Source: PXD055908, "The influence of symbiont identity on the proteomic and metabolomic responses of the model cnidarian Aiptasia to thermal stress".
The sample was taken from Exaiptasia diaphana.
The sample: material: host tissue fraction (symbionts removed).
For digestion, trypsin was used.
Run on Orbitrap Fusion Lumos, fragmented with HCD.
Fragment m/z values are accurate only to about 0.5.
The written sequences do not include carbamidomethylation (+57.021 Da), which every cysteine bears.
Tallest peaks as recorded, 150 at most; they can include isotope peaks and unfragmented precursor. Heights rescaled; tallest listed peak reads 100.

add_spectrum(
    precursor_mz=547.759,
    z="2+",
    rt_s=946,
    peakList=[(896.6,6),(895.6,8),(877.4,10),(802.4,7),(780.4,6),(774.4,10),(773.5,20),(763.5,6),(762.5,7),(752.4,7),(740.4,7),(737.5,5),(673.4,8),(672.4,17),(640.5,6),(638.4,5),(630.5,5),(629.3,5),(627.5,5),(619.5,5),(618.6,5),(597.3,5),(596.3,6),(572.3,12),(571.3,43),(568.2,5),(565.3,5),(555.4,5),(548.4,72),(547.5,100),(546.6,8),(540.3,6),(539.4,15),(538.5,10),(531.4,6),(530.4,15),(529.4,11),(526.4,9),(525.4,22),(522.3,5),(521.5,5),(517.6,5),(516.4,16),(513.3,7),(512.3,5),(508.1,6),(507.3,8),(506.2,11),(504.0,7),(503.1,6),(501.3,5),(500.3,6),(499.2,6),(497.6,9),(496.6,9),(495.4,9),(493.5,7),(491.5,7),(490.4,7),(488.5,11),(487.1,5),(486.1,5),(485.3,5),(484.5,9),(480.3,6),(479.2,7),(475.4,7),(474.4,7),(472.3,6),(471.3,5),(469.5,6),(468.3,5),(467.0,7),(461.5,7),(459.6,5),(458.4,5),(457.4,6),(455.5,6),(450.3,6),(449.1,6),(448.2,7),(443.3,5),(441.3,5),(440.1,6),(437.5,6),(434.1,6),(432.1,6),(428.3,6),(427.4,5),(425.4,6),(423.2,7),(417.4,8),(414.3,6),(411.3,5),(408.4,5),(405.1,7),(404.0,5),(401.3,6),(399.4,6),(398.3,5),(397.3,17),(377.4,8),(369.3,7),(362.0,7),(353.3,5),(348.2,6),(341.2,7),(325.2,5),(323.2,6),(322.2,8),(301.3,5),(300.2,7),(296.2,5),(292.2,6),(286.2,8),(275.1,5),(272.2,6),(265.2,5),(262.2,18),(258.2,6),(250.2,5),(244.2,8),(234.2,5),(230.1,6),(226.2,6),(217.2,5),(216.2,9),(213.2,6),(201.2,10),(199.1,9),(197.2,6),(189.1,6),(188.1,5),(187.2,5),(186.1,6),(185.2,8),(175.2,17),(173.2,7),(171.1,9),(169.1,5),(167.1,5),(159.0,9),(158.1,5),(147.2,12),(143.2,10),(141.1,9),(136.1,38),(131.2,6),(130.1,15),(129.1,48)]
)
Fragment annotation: 136.1 [imm(Y)], 141.1 [b2-H2O], 159.0 [b2], 175.2 [y1], 262.2 [y2], 322.2 [b3], 423.2 [b4], 506.2 [b5-H2O], 571.3 [y5], 572.3 [y5 M+1], 672.4 [y6], 673.4 [y6 M+1], 773.5 [y7], 774.4 [y7 M+1]
Candidate: TGYTTPPDSR
Posterior probability: 0.99
Other candidates: none close
Monoisotopic mass: 1093.5040 Da
Explained intensity: 17%
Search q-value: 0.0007
From protein: Uncharacterized protein (A0A913XA20)
Species: Exaiptasia diaphana
Order not fixed by the main ion series: T1-G2, P6-D8